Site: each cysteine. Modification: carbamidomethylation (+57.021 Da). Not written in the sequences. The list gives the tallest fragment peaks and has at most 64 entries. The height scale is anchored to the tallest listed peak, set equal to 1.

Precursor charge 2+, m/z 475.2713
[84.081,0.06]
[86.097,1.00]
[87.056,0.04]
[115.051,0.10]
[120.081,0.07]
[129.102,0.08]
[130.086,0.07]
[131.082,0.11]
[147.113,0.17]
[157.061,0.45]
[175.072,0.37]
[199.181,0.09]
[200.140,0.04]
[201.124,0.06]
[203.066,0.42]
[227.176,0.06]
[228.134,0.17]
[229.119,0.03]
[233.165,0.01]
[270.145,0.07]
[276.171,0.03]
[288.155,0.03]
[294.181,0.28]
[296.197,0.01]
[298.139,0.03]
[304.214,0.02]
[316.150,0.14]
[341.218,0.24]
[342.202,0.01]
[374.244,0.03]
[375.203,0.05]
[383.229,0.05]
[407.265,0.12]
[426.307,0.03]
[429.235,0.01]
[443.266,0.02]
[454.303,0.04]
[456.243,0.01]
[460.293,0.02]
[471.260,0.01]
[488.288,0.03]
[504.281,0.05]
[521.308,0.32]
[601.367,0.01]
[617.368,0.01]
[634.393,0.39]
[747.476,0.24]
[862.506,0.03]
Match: SDLLNLFK - very strong
Calculated mass: 948.5280 Da | Organism: Synechocystis sp.
Assigned peaks: {"84.081": "imm K-NH3", "86.097": "imm L/I", "87.056": "imm N", "120.081": "imm F", "129.102": "y1-H2O", "130.086": "y1-NH3", "147.113": "y1", "175.072": "a2", "199.181": "internal LL-CO", "200.140": "internal LN-CO", "201.124": "internal DL-CO", "203.066": "b2", "227.176": "internal LL", "228.134": "internal LN", "229.119": "internal DL", "276.171": "y2-H2O", "288.155": "a3", "294.181": "y2", "298.139": "b3-H2O", "316.150": "b3", "341.218": "internal LLN", "342.202": "internal DLL", "374.244": "y6++", "375.203": "internal NLF", "407.265": "y3", "429.235": "b4", "454.303": "internal LLNL", "456.243": "internal DLLN", "488.288": "internal LNLF", "504.281": "y4-NH3", "521.308": "y4", "617.368": "y5-NH3", "634.393": "y5", "747.476": "y6", "862.506": "y7"}

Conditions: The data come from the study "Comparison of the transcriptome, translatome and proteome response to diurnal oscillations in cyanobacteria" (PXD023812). Sample organism: Synechocystis sp. PCC 6803 substr. GT-I. Sample details: strain: PCC 6803 substrain GT-I; material: cells; medium: BG-11; setting: turbidostat photobioreactor, artificial day-night light regime, 7% CO2. Proteins were proteolysed with trypsin. Instrument: Q Exactive HF (fragmentation by HCD).